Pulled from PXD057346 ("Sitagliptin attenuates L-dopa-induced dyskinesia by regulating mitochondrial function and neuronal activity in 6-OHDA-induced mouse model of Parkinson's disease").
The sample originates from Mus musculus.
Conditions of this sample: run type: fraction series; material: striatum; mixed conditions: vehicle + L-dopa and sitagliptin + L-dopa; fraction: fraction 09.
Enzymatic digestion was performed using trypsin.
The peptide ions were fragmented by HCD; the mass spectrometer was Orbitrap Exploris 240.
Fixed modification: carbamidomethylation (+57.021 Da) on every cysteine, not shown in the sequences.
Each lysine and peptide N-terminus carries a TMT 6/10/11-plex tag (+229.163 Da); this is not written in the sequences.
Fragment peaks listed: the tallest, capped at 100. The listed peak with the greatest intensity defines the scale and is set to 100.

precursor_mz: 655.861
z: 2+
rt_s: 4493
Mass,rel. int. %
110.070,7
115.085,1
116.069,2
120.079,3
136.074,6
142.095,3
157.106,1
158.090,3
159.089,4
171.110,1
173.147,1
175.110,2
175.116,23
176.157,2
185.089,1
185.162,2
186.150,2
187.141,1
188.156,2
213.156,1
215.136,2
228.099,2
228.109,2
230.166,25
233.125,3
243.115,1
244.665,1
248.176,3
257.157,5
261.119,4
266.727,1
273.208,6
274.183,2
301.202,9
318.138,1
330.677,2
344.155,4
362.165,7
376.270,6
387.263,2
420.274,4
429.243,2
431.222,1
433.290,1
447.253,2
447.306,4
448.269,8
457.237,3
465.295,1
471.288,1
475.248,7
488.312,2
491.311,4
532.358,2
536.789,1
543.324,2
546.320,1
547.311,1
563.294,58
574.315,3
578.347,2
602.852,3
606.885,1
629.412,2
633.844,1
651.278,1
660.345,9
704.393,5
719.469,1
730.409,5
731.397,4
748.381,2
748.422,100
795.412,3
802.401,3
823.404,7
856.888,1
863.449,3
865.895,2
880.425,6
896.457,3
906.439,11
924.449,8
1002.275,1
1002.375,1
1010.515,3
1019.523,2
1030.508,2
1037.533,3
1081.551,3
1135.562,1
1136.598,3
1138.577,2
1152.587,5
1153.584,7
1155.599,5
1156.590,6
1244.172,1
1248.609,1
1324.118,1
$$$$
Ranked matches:
  AFDPYTLVR, probability 0.99
Modifications: only the fixed ones; Formula: C59[13C]4H96N13[15N]O16; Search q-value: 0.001; Taxon: Mus musculus; Precursor neutral mass: 1309.707 Da
Peak labels: 175.116 is y1 | 274.183 is y2 | 387.263 is y3 | 488.312 is y4 | 748.422 is y6 | 863.449 is y7 | 1010.515 is y8 | 301.202 is b1 | 448.269 is b2 | 563.294 is b3 | 660.345 is b4 | 823.404 is b5 | 924.449 is b6 | 1037.533 is b7 | 1136.598 is b8 | 157.106 is y1-H2O | 158.090 is y1-NH3 | 257.157 is y2-NH3 | 471.288 is y4-NH3 | 730.409 is y6-H2O | 731.397 is y6-NH3 | 906.439 is b6-H2O | 1019.523 is b7-H2O | 273.208 is a1 | 420.274 is a2 | 795.412 is a5 | 896.457 is a6 | 185.162 is int(LV-CO) | 187.141 is int(TL-CO) | 213.156 is int(LV) | 215.136 is int(TL) | 233.125 is int(PY-CO) | 261.119 is int(PY) | 344.155 is int(PYT-H2O) | 362.165 is int(PYT) | 475.248 is int(PYTL) | 574.315 is int(PYTLV) | 120.079 is imm(F) | 136.074 is imm(Y) | 230.166 is cleaved tag